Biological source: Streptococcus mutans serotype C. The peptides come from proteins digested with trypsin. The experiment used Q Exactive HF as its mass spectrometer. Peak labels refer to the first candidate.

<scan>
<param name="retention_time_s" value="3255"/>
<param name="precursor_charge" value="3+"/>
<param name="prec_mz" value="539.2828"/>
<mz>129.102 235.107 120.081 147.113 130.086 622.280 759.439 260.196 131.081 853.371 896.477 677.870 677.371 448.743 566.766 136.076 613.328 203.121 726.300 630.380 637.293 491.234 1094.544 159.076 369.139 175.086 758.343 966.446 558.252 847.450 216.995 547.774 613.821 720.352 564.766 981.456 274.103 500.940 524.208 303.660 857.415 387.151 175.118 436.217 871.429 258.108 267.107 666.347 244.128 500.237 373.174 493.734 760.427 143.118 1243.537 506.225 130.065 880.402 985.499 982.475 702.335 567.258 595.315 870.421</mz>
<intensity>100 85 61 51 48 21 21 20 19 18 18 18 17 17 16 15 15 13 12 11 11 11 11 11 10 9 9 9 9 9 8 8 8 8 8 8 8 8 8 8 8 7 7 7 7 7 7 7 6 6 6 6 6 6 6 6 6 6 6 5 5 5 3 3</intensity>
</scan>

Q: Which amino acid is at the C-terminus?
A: K = lysine.

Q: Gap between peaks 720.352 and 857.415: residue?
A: The gap equals 137.063 and corresponds to histidine (H), which has a residue mass of 137.059.

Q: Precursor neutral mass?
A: The neutral mass is 1614.827 Da, from (m/z − 1.00728) × 3.

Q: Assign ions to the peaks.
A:
147.113 → y1 +K
260.196 → y2 +I
630.380 → y5 +EQL
896.477 → y7 +HE
448.743 → y7^2
613.328 → y10^2 +DTL
677.371 → y11^2 +K
500.940 → y12^3 +F
506.225 → b4
720.352 → b6 +TL
857.415 → b7 +H
493.734 → b8^2 +E
558.252 → b9^2 +E
622.280 → b10^2 +Q
129.102 → y1-H2O
130.086 → y1-NH3
702.335 → b6-H2O
235.107 → a2
244.128 → internal KD
258.108 → internal EQ
267.107 → internal HE
369.139 → internal EEQ-H2O
387.151 → internal EEQ
500.237 → internal EEQL
524.208 → internal HEEQ
120.081 → immonium F
677.870 → y11^2 isotope

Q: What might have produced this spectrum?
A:
  DFKDTLHEEQLIK (very high)